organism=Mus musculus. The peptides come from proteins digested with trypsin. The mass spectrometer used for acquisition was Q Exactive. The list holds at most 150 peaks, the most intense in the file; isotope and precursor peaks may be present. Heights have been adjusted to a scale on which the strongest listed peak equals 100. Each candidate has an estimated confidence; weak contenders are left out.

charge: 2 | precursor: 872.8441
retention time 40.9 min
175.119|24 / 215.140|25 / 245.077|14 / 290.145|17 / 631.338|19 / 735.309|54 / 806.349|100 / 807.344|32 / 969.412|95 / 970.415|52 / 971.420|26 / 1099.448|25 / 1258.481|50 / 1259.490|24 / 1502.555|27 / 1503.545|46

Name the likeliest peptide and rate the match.
LEDEC(+57.02)EYAC(+57.02)GVEDR, 0.99

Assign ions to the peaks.
175.12 is y1; 215.14 is a2; 245.08 is ED internal; 290.15 is y2; 735.31 is y6; 806.35 is y7; 969.41 is y8; 970.42 is y8 isotope; 971.42 is y8 2nd isotope; 1258.48 is y10; 1259.49 is y10 isotope; 1502.56 is y12

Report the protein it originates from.
Titin (Ttn, A2ASS6), residues 14675 to 14688.

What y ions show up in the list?
y1, y2, y6, y7, y8, y10 and y12.

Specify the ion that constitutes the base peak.
m/z 806.349 is assigned as y7, that is, the last 7 residues (ACGVEDR), charge 1+.